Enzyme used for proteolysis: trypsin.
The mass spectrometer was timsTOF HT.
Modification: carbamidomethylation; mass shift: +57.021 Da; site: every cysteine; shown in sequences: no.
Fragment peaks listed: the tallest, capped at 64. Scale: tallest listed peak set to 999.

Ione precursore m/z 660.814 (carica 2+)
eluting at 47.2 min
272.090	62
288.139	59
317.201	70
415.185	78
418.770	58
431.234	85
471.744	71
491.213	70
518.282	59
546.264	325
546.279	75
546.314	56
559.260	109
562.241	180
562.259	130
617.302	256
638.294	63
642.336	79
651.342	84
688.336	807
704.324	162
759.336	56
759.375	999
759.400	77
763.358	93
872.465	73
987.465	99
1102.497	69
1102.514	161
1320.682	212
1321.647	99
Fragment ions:
  431.234 y(3)+
  546.264 y(4)+
  617.302 y(5)+
  688.336 y(6)+
  759.375 y(7)+
  872.465 y(8)+
  1102.514 y(10)+
  562.259 b(5)+
  704.324 b(7)+
  415.185 DDLA internal
  491.213 FDDL internal
Top candidate: AFDDLAAADQQR
Conf.: almost certain
Intensity explained: 65%; Backbone bonds with an ion: 7 of 11; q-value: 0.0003